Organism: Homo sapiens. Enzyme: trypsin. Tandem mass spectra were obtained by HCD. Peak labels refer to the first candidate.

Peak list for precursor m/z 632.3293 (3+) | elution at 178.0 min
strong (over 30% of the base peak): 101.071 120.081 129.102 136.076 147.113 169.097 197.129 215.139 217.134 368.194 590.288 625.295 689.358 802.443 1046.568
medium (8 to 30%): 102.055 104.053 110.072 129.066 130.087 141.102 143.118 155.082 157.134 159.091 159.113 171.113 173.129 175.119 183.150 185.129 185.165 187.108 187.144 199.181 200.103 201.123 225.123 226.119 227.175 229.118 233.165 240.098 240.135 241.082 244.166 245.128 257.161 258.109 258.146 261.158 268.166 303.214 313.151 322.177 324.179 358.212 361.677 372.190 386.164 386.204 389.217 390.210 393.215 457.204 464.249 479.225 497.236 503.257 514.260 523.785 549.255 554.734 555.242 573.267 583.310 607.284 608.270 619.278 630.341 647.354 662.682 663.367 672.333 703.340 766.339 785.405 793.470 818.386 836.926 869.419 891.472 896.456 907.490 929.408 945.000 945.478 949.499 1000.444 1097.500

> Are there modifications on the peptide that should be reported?
Yes, the peptide bears cyclisation to pyroglutamate on the N-terminus.

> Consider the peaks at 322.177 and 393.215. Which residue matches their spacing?
The spacing comes out at 71.038. That corresponds to alanine (A), residue mass 71.037.

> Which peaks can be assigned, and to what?
147.113 (y1 +K); 261.158 (y2 +N); 389.217 (y3 +Q); 503.257 (y4 +N); 590.288 (y5 +S); 689.358 (y6 +V); 802.443 (y7 +I); 949.499 (y8 +F); 1046.568 (y9 +P); 523.785 (y9^2); 225.123 (b2 +[Gln->pyro-Glu]-QI); 322.177 (b3 +P); 393.215 (b4 +A); 464.249 (b5 +A); 129.102 (y1-H2O); 130.087 (y1-NH3); 372.190 (y3-NH3); 573.267 (y5-NH3); 672.333 (y6-NH3); 785.405 (y7-NH3); 703.340 (b7-H2O); 197.129 (a2); 240.135 (int(PAA)); 358.212 (int(PFI)); 368.194 (int(PAAQ)); 386.164 (int(QEQ)); 457.204 (int(AQEQ)); 497.236 (int(PAAQE)); 625.295 (int(PAAQEQ)); 101.071 (imm(Q)); 102.055 (imm(E)); 120.081 (imm(F))

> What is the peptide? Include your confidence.
[Gln->pyro-Glu]-QIPAAQEQPFIVSNQNK, probability 99%

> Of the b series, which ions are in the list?
b2, b3, b4 and b5.

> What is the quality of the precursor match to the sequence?
theoretical_mz=632.3268; error=+4.0 ppm.